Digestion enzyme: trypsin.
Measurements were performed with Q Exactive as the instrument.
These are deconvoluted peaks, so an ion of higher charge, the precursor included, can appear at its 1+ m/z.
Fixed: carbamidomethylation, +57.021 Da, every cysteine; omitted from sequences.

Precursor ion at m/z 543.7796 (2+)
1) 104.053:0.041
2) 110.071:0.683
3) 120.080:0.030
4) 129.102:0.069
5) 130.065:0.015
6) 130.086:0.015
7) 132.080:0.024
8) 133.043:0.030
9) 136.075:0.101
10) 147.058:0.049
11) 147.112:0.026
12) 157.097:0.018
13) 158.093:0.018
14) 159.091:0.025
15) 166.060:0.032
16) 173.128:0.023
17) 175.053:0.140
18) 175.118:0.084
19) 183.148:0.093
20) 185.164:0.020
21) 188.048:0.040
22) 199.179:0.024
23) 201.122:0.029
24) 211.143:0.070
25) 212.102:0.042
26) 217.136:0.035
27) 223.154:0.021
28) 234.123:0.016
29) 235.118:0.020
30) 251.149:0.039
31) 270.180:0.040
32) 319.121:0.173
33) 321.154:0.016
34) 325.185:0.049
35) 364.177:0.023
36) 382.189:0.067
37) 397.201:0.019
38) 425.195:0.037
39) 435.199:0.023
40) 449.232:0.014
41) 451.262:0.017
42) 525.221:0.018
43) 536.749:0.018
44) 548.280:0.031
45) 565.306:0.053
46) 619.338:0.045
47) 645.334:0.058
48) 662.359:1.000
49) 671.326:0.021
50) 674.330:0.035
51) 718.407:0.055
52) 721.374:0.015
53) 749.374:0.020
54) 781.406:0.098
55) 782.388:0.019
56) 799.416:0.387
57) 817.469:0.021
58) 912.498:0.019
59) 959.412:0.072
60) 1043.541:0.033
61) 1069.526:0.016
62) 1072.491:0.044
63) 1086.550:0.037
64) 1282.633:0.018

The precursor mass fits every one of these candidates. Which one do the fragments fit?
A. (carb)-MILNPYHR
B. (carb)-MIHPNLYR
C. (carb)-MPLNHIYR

Option B, (carb)-MIHPNLYR.

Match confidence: high, 90%
What each peak is: 104.053 -> imm. M | 110.071 -> imm. H | 136.075 -> imm. Y | 147.058 -> a_1 | 158.093 -> y_1-NH3 | 175.053 -> b_1 | 175.118 -> y_1 | 212.102 -> int PN | 223.154 -> int IH-CO | 235.118 -> int HP | 251.149 -> int IH | 321.154 -> y_2-NH3 | 325.185 -> int PNL | 397.201 -> a_3 | 425.195 -> b_3 | 451.262 -> y_3 | 548.280 -> y_4-NH3 | 565.306 -> y_4 | 645.334 -> y_5-NH3 | 662.359 -> y_5 | 721.374 -> a_6 | 749.374 -> b_6 | 782.388 -> y_6-NH3 | 799.416 -> y_6 | 912.498 -> y_7 | 1086.550 -> parent